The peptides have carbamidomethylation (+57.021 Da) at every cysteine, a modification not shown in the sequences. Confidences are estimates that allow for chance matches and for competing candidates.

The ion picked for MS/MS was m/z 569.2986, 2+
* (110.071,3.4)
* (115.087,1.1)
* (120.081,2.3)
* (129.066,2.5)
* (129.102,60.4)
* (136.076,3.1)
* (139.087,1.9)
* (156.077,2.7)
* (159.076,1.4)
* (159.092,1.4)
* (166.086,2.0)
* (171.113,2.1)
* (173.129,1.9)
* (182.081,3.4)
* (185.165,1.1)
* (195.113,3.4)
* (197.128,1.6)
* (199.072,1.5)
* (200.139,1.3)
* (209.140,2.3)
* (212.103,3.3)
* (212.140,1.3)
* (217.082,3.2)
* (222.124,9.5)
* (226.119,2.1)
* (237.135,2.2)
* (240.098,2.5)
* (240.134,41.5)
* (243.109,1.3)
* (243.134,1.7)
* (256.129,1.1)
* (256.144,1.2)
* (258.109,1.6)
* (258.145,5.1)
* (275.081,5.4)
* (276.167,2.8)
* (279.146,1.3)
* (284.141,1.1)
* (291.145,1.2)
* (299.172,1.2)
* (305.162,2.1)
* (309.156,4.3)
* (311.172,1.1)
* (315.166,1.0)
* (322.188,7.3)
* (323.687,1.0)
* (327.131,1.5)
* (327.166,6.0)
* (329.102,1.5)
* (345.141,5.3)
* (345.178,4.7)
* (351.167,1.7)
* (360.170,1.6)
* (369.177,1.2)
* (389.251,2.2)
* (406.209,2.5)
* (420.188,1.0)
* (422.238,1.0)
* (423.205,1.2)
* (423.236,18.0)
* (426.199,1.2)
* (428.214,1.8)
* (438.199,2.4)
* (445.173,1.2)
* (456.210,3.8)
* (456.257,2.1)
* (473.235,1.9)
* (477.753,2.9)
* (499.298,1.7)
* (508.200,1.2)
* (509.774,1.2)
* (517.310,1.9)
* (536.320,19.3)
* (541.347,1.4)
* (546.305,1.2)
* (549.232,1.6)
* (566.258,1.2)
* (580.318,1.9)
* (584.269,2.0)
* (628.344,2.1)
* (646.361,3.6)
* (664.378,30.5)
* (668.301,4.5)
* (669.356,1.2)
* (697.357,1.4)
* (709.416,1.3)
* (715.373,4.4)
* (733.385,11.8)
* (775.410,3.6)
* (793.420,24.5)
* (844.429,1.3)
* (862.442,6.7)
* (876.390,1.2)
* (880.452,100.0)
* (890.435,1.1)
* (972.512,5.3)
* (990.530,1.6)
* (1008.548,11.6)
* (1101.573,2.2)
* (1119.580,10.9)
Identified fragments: 166.086 y1, 322.188 y2, 423.236 y3, 536.320 y4, 664.378 y5, 793.420 y6, 880.452 y7, 1008.548 y8, 258.145 b2, 345.178 b3, 972.512 b8, 305.162 y2-NH3, 406.209 y3-NH3, 323.687 y5-H2O^2, 775.410 y6-H2O, 862.442 y7-H2O, 990.530 y8-H2O, 240.134 b2-H2O, 327.166 b3-H2O, 456.210 b4-H2O, 584.269 b5-H2O, 697.357 b6-H2O, 477.753 b8-H2O^2, 199.072 int SE-H2O, 217.082 int SE, 240.098 int EQ-H2O, 258.109 int EQ, 327.131 int SEQ-H2O, 345.141 int SEQ, 473.235 int KSEQ, 499.298 int QITR, 120.081 immonium F
Hits:
- EKSEQITRF, probability 99%
Modifications: none
Molecular formula: C49H80N14O17
Protein: Isocitrate dehydrogenase [NAD] subunit, mitochondrial (idhg-1, Q20049)
Residues: 196-204
Organism: Caenorhabditis elegans
Neutral mass: 1136.583 Da

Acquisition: This sample is of Caenorhabditis elegans origin. Sample conditions: strain: syp-4::ha(ie29); gfp::cosa-1(meIs8); genotype: HA-tagged SYP-4, GFP-tagged COSA-1; material: meiotic nuclei from germline; time: young adult (48 hours after L1); medium: peptone-enriched nematode growth medium with E. coli OP50; treatment: bait: anti-HA antibody (SYP-4::HA); extract: anti-HA immunoprecipitation, in-gel digestion. Proteins were digested with chymotrypsin.